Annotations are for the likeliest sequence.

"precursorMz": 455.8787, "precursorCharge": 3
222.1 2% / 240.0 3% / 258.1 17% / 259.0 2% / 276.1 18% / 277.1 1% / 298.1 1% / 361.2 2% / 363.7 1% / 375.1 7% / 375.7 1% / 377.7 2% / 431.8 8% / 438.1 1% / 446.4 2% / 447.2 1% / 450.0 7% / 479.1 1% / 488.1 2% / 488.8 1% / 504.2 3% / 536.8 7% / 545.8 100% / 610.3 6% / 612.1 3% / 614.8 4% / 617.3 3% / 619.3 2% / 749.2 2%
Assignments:
- y2, 276.1
- y4, 504.2
- y5, 617.3
- y6 2+, 377.7
- y10 2+, 614.8
- b5, 612.1
- b6, 749.2
- b6 2+, 375.1
- b7 2+, 431.8
- b9 2+, 545.8
- b10 2+, 610.3
- y2-H2O, 258.1
- b9-H2O 2+, 536.8
- precursor-H2O 3+, 450.0
Suggested sequence: HC(+57.02)QADHLLDEK
Est. probability: 99%
Competing matches: none found
Modifications: carbamidomethylation on C2
Chemical formula: C56H88N18O20S
Calculated monoisotopic mass: 1364.6143 Da
Precursor mass error: -0.0 ppm
Intensity explained: 88%
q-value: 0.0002
Neutral mass: 1364.614 Da

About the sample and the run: Sample details: run type: standard; material: synthetic tryptic peptide pool. Spectra from Orbitrap Fusion ETD, fragmentation method CID. Expect fragment mass errors of up to 0.5 m/z. Origin: chemical peptide synthesis.